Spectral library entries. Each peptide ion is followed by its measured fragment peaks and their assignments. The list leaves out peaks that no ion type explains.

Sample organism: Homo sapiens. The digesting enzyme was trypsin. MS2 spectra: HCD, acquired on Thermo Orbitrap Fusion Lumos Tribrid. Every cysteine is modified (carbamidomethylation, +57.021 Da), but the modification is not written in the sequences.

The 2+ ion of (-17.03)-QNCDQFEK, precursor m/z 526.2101
84.044 851 a1
84.081 453 K-NH3 immonium
120.081 153 F immonium
129.102 541 y1-H2O
130.086 718 y1-NH3
133.043 655 C(cam) immonium
147.113 999 y1
208.071 138 b2-H2O
209.055 216 b2-NH3
226.082 600 b2
244.092 208 internal DQ
249.123 111 internal FE-CO
258.145 699 y2-H2O
276.065 151 internal CD
276.155 403 y2
277.118 84 internal FE
386.113 327 b3
404.123 171 internal CDQ
423.223 506 y3
484.114 85 b4-NH3
501.139 168 b4
533.271 141 y4-H2O
534.256 443 y4-NH3
551.281 170 y4
666.308 250 y5
826.336 78 y6
Assignment confidence: 99%

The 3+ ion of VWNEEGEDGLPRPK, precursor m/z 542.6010
102.055 142 E immonium
129.102 87 y1-H2O
159.091 287 W immonium
244.166 123 y2
258.159 286 a2
286.153 167 b2
497.319 999 y4
540.281 97 y10-H2O²⁺
667.422 384 y6
782.449 200 y7
968.514 302 y9
1097.555 216 y10
Assignment confidence: 99%

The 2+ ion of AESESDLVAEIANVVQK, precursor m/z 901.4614
147.113 153 y1
173.092 418 a2
199.071 270 internal ES-H2O
201.087 719 b2
217.082 655 internal ES
257.161 267 y2-H2O
258.144 452 y2-NH3
270.108 307 b3-H2O
275.171 312 y2
285.155 160 internal ANV
288.119 208 b3
300.157 202 internal VAE
304.115 179 internal SES
314.171 150 internal AEI
316.151 176 internal SDL
332.108 162 internal ESD
374.240 713 y3
399.149 181 b4-H2O
419.141 320 internal SESD
473.309 260 y4
570.326 152 y5-NH3
587.352 473 y5
619.220 236 b6
658.389 574 y6
732.308 214 b7
771.468 334 y7
971.550 999 y9
1070.621 399 y10
1183.704 150 y11
Assignment confidence: 99%